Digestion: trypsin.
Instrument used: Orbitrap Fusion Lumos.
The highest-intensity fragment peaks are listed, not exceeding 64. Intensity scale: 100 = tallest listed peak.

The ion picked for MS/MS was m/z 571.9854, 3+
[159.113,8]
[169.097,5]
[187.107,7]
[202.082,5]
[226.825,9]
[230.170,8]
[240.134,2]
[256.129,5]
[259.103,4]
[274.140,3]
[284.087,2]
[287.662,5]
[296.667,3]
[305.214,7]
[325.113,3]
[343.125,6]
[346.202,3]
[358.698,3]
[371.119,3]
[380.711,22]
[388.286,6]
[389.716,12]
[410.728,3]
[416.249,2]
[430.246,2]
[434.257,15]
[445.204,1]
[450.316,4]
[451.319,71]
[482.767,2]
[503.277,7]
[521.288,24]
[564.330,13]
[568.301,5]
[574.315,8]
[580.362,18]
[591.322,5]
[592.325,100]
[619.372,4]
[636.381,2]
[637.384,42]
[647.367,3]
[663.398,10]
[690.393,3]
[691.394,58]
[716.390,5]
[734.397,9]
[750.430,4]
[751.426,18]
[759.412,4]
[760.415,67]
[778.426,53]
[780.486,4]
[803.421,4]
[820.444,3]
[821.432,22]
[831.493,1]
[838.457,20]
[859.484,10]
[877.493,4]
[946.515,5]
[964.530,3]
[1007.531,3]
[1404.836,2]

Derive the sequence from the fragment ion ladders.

Taking the precursor at m/z 571.9854 with its charge of 3+, we get a neutral mass of 1712.934 Da.

b ladder, read from the N-terminal end, beginning with a proton (1.007):
b1 434.257: +433.250 = E with the terminal +304.21
b2 521.288: +87.031 = S
b3 592.325: +71.037 = A
b4 691.394: +99.069 = V
b5 778.426: +87.032 = S
b6 877.493: +99.067 = V
b7 964.530: +87.037 = S
Interval from the last b ion to the full peptide (MH+ less H2O): 731.40 = a stretch of undetermined residues

Together the steps give (+304.21)-ESAVSVS<731.40>, with each open stretch written as its mass.

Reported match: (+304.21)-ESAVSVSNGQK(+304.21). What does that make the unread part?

731.40 = NGQK(+304.21) (calculated 731.425)
Peptide mass: 1712.955 Da (calculated).

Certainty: very likely, 90%
Explained peaks:
451.319 → y1
434.257 → b1
521.288 → b2
592.325 → b3
691.394 → b4
778.426 → b5
877.493 → b6
964.530 → b7
619.372 → y3-NH3
820.444 → y5-NH3
410.728 → y5-NH3++
503.277 → b2-H2O
574.315 → b3-H2O
760.415 → b5-H2O
859.484 → b6-H2O
946.515 → b7-H2O
564.330 → a3
663.398 → a4
750.430 → a5
159.113 → int VS-CO
169.097 → int VS-H2O
187.107 → int VS
202.082 → int SN
256.129 → int SVS-H2O
259.103 → int SNG
274.140 → int SVS
305.214 → whole tag